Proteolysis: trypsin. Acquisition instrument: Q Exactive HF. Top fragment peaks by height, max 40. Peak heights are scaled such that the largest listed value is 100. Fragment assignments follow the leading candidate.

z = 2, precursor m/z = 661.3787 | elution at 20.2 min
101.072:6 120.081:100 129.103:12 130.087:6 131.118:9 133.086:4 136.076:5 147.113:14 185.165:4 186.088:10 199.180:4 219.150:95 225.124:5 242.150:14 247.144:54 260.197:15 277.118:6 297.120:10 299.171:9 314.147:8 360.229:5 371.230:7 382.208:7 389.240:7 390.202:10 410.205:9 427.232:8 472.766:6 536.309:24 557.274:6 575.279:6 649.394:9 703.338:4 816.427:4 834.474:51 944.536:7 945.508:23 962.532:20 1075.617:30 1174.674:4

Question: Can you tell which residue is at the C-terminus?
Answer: Lysine, K.

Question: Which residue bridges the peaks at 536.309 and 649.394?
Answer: The step is 113.085; leucine or isoleucine (L/I) has residue mass 113.084 and matches it.

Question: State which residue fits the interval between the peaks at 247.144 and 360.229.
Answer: The gap is 113.085, which matches leucine or isoleucine (L/I), residue mass 113.084.

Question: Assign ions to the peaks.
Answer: {"147.113": "y1 +K", "260.197": "y2 +L", "389.240": "y3 +E", "536.309": "y4 +F", "649.394": "y5 +I", "834.474": "y7 +GQ", "962.532": "y8 +Q", "1075.617": "y9 +I", "1174.674": "y10 +V", "247.144": "b2 +FV", "360.229": "b3 +I", "129.103": "y1-18", "130.087": "y1-17", "371.230": "y3-18", "945.508": "y8-17", "472.766": "y8-18(2+)", "219.150": "a2", "186.088": "internal-QG", "242.150": "internal-IQ", "277.118": "internal-FE", "299.171": "internal-IQG", "314.147": "internal-QGQ", "390.202": "internal-IFE", "427.232": "internal-IQGQ", "101.072": "imm. Q", "120.081": "imm. F"}

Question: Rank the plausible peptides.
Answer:
1. FVIQGQIFELK | 99%

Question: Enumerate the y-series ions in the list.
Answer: y1, y2, y3, y4, y5, y7, y8, y9 and y10.